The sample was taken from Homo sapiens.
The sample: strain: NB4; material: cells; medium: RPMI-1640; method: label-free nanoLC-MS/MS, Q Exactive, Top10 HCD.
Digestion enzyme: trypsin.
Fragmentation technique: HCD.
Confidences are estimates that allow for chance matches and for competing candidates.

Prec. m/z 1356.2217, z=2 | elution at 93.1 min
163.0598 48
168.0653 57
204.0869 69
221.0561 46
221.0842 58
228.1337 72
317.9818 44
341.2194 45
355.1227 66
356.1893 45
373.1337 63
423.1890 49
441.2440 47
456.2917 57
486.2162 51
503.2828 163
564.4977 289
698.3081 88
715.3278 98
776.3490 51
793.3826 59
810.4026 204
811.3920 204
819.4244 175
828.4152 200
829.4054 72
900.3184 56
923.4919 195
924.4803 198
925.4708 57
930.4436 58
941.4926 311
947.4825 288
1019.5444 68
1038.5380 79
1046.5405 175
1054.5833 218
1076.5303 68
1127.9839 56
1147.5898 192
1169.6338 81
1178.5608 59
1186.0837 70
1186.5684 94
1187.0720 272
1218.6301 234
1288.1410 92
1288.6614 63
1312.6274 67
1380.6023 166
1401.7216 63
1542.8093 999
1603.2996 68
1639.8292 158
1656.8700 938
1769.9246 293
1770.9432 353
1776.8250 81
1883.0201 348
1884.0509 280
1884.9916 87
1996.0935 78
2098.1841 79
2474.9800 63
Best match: EENIQTLLINPNIATVQTSQGLADK picked at isotope +1
P(correct): 90%
Modified residues: none | Observed mass: 2710.429 Da (M+1 peak)
Peaks accounted for:
- y5+, 503.2828
- y8+, 819.4244
- y9+, 947.4825
- y10+, 1046.5405
- y11+, 1147.5898
- y12+, 1218.6301
- y15+, 1542.8093
- y16+, 1656.8700
- y17+, 1769.9246
- y18+, 1883.0201
- y19+, 1996.0935
- y22++, 1169.6338
- b3+, 373.1337
- b4+, 486.2162
- b6+, 715.3278
- b7+, 828.4152
- b8+, 941.4926
- b9+, 1054.5833
- y9-NH3+, 930.4436
- y16-NH3+, 1639.8292
- b3-H2O+, 355.1227
- b6-NH3+, 698.3081
- b7-H2O+, 810.4026
- b7-NH3+, 811.3920
- b8-H2O+, 923.4919
- b8-NH3+, 924.4803
- int(NI), 228.1337
- int(LIN), 341.2194
- int(NIQ), 356.1893